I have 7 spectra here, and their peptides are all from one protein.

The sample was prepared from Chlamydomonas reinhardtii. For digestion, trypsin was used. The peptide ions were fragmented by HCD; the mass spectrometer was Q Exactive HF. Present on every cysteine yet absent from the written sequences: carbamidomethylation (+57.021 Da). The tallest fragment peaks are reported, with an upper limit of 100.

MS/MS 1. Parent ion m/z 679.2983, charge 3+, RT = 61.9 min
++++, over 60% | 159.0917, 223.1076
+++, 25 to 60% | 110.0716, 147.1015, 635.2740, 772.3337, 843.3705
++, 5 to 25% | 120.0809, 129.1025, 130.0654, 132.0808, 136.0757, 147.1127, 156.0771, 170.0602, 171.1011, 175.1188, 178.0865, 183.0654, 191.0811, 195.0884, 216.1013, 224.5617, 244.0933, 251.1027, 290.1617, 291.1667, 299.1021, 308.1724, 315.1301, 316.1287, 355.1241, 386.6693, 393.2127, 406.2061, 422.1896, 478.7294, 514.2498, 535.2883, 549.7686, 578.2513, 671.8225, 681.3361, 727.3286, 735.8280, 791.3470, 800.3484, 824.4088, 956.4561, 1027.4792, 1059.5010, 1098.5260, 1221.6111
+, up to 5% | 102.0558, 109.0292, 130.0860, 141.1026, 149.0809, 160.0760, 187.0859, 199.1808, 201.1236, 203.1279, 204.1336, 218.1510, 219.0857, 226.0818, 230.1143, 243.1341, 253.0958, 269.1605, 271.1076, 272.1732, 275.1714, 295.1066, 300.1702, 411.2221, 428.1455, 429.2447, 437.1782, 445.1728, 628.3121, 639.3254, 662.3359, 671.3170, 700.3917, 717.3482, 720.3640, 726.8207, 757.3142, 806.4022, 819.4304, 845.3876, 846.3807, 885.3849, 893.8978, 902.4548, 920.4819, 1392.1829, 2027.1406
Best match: SYWEENEAALAHGGDSSGR
Match confidence: 0.99
Could also be: none close
Fragment assignments:
102.06 Imm-E
110.07 Imm-H
136.08 Imm-Y
159.09 Imm-W
175.12 y1
223.11 a2
226.08 int(EN-H2O)
244.09 int(EN)
251.10 b2
315.13 int(NEA)
316.13 int(WE)
386.67 y8++
406.21 y4
422.19 y9++
437.18 b3
445.17 int(WEE)
478.73 y10++
514.25 y11++
549.77 y12++
578.25 y6
635.27 y7
671.32 y14++
671.82 y14++ isotope
726.82 y15-H2O++
727.33 y15-NH3++
735.83 y15++
772.33 y8
791.35 y16-H2O++
800.35 y16++
843.37 y9
956.46 y10
1027.48 y11
1098.53 y12
Probably co-isolated: HGLMTVGQPFSGK [z=2] - y1 147.11, b2 195.09, y2 204.13, y3 291.17, b3 308.17, y5 535.29, b6 639.33, y7 720.36, y8 819.43, b8 824.41, y9 920.48

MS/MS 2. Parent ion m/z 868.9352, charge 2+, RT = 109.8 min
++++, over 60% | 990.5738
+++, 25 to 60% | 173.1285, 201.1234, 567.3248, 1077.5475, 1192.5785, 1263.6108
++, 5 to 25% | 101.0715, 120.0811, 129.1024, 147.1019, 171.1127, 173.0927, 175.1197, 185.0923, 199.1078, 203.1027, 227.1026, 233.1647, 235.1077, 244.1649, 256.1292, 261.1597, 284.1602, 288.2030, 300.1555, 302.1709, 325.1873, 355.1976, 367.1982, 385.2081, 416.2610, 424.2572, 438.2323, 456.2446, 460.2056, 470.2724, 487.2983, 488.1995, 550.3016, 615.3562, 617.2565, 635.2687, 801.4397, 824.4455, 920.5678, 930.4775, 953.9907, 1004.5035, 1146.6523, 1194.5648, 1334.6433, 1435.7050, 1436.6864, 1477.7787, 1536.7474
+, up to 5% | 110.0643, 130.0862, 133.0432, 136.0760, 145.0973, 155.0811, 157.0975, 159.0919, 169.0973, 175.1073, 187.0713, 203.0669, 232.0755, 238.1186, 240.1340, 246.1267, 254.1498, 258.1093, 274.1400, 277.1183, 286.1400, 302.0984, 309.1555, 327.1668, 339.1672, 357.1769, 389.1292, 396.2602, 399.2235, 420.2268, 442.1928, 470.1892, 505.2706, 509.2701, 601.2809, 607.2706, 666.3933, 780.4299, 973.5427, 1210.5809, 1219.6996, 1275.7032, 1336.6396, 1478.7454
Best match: TVTTAADFEWQAQLR
Match confidence: 0.99
Could also be: none close
Fragment assignments:
101.07 Imm-Q
120.08 Imm-F
159.09 Imm-W
173.13 a2
175.12 y1
201.12 b2
256.13 int(TTA-H2O)
258.11 int(AAD)
274.14 int(TTA)
284.16 b3-H2O
288.20 y2
302.17 b3
385.21 b4-H2O
416.26 y3
456.24 b5-H2O
470.27 y4-NH3
487.30 y4
615.36 y5
801.44 y6
930.48 y7
1077.55 y8
1192.58 y9
1263.61 y10
1334.64 y11
1435.71 y12
1536.75 y13

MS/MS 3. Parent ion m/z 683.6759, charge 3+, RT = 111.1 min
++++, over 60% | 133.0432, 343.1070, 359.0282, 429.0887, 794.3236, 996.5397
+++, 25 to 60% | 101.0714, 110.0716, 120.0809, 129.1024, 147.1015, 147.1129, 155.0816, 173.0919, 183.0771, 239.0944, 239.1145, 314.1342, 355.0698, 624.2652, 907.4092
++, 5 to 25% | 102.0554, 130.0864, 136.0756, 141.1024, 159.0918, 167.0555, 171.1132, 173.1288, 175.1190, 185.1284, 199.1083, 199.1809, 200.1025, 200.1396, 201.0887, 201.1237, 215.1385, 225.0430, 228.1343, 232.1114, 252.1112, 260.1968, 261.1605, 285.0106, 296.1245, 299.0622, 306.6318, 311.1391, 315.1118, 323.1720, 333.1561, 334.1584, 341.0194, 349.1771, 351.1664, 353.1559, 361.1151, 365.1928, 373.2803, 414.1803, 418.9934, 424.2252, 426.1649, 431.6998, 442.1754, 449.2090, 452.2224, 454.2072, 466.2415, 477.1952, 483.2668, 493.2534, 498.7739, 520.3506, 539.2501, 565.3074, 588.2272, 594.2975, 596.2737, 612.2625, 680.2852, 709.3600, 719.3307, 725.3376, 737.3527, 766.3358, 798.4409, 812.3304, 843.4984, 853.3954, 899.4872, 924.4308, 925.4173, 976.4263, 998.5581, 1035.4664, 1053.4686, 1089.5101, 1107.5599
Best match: EACVTHNLQPTDYFLLK
Match confidence: 0.99
Could also be: none close
Fragment assignments:
101.07 Imm-Q
102.06 a1
110.07 Imm-H
120.08 Imm-F
129.10 y1-H2O
130.09 y1-NH3
133.04 Imm-C(cam)
136.08 Imm-Y
147.11 y1
173.09 a2
183.08 b2-H2O
201.09 b2
260.20 y2
296.12 int(PTD-H2O)
314.13 int(PTD)
343.11 b3-H2O
353.16 int(THN)
361.12 b3
365.19 int(HNL)
373.28 y3
424.23 int(YFL)
426.16 int(DYF)
442.18 b4-H2O
452.22 int(VTHN)
454.21 b8-H2O++
466.24 int(THNL)
477.20 int(PTDY)
493.25 int(HNLQ)
498.77 y8++
520.35 y4
539.25 int(DYFL)
624.27 int(PTDYF)
680.29 b6-H2O
737.35 int(PTDYFL)
794.32 b7-H2O
798.44 y6
812.33 b7
899.49 y7
907.41 b8-H2O
925.42 b8
996.54 y8
1035.47 b9-H2O
1053.47 b9
1107.56 y9-NH3

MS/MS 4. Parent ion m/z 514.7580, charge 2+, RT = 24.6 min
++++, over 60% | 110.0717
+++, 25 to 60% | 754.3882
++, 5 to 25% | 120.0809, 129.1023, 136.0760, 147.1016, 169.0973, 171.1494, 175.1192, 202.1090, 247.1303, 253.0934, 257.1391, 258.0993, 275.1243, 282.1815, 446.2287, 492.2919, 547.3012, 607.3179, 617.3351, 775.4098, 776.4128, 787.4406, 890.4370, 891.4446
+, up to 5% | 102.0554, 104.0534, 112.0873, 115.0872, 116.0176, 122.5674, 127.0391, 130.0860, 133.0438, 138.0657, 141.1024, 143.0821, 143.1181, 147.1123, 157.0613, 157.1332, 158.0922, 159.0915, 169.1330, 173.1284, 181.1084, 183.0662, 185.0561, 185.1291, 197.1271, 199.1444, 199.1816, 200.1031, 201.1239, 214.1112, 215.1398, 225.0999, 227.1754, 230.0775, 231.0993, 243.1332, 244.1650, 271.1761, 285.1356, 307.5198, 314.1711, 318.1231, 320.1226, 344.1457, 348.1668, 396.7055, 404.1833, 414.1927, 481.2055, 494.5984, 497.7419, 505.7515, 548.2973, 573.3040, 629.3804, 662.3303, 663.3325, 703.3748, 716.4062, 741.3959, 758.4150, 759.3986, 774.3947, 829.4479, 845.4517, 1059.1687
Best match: HHFDGFLR
Match confidence: 0.99
Could also be: none close
Fragment assignments:
110.07 Imm-H
112.09 Imm-R-NH3
120.08 Imm-F
158.09 y1-NH3
175.12 y1
247.13 a2
257.14 int(HF-CO)
271.18 y2-NH3
275.12 b2
285.14 int(HF)
320.12 int(FDG)
404.18 b3-H2O
446.23 y7++
492.29 y4
505.75 prec-H2O++
607.32 y5
754.39 y6
891.44 y7
Probably co-isolated: HDLDLVCR [z=2] - b2 253.09, b4 481.21, y4 547.30, y5 662.33, y6 775.41, y7 890.44

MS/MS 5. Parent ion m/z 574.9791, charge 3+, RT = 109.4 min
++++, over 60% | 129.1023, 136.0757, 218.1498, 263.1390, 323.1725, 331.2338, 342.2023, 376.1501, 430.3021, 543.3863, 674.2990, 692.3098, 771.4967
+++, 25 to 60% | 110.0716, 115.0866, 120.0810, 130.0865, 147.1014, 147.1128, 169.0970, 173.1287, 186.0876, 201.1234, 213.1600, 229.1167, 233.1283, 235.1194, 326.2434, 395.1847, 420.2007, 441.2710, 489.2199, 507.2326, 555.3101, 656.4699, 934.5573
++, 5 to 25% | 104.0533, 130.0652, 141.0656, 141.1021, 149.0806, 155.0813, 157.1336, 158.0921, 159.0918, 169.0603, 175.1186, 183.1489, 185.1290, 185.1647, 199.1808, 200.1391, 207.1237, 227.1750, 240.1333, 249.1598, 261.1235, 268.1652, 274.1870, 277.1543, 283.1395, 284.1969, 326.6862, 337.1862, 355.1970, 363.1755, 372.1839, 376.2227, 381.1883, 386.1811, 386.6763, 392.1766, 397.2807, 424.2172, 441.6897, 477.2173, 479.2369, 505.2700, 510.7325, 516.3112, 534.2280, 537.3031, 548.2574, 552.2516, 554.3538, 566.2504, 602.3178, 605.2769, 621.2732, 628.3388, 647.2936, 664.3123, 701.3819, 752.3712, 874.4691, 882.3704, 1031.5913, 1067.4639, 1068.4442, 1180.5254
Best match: ANPHGAGSPYDLLVLAK
Match confidence: 0.99
Could also be: none close
Fragment assignments:
110.07 Imm-H
129.10 y1-H2O
130.09 y1-NH3
136.08 Imm-Y
147.11 y1
157.13 int(LA-CO)
158.09 a2
169.06 b2-NH3
185.13 int(LA)
185.16 int(LV-CO)
186.09 b2
199.18 int(LL-CO)
200.14 y2-H2O
201.12 y2-NH3
207.12 int(PH-CO)
213.16 int(LV)
218.15 y2
227.18 int(LL)
229.12 int(DL)
233.13 int(PY-CO)
235.12 int(PH)
261.12 int(PY)
283.14 b3
284.20 int(VLA)
326.24 int(LLV)
331.23 y3
342.20 int(DLL)
363.18 int(PHGA)
376.15 int(PYD)
386.18 b9-H2O++
386.68 b9-NH3++
395.18 b9++
397.28 int(LVLA)
420.20 b4
430.30 y4
441.27 int(DLLV)
477.22 b5
507.23 int(PHGAGS)
516.31 y9++
534.23 b11++
543.39 y5
548.26 b6
602.32 int(PYDLL)
605.28 b7
656.47 y6
664.31 a8
674.30 b8-H2O
692.31 b8
701.38 int(PYDLLV)
771.50 y7
934.56 y8

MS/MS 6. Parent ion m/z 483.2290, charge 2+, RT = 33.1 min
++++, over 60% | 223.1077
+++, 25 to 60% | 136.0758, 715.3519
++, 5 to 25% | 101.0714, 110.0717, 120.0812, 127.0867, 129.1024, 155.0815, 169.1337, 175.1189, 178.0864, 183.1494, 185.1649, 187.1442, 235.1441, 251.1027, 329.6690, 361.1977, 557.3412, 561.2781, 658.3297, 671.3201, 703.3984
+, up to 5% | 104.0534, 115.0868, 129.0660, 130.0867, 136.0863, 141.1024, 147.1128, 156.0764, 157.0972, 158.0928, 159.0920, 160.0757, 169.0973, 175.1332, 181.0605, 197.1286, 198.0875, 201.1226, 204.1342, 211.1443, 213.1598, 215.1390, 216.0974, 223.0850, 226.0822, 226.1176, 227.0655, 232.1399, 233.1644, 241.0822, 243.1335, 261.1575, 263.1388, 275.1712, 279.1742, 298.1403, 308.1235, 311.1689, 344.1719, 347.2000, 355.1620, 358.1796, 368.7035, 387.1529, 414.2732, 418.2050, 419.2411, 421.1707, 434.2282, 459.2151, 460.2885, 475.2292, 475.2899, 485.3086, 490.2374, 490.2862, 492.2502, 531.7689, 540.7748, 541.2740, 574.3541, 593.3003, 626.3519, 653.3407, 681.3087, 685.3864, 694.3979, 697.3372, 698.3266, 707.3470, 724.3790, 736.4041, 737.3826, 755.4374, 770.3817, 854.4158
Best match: SYGPAEWR
Match confidence: 0.99
Could also be: none close
Fragment assignments:
127.09 int(GP-CO)
136.08 Imm-Y
141.10 int(PA-CO)
155.08 int(GP)
158.09 y1-NH3
159.09 Imm-W
169.10 int(PA)
175.12 y1
223.11 a2
226.12 int(GPA)
251.10 b2
298.14 int(PAE)
308.12 b3
329.67 y5++
344.17 y2-NH3
355.16 int(GPAE)
358.18 y6++
361.20 y2
490.24 y3
561.28 y4
658.33 y5
697.34 y6-H2O
698.33 y6-NH3
715.35 y6

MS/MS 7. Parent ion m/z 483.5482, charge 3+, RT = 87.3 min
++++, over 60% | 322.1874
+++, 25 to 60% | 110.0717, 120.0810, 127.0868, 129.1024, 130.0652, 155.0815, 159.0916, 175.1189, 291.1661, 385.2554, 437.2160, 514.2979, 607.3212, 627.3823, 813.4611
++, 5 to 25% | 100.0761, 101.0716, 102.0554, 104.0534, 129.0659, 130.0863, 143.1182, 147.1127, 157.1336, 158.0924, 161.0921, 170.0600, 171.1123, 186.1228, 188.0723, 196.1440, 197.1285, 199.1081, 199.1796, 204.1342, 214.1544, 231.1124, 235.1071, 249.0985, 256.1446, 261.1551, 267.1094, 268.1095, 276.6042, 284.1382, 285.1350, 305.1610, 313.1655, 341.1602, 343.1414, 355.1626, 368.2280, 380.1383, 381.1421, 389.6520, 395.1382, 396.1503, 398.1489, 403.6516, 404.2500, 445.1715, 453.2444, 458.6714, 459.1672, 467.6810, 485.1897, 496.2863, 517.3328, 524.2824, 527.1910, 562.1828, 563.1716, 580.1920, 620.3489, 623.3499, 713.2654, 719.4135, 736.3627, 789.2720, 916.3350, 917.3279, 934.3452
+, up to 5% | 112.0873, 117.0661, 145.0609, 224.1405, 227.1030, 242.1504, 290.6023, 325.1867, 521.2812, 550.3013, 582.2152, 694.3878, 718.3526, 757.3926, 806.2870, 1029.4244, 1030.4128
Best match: MEHEWEGLDFR
Match confidence: 0.99
Could also be: none close
Fragment assignments:
102.06 Imm-E
104.05 Imm-M
110.07 Imm-H
112.09 Imm-R-NH3
120.08 Imm-F
158.09 y1-NH3
159.09 Imm-W
175.12 y1
305.16 y2-NH3
322.19 y2
380.14 b3-H2O
396.15 int(EHE)
398.15 b3
437.22 y3
445.17 int(EWE)
527.19 b4
550.30 y4
607.32 y5
713.27 b5
718.35 y6-H2O
736.36 y6

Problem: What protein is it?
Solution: AAA+ ATPase domain-containing protein (CHLRE_02g107050v5, A0A2K3E2P7).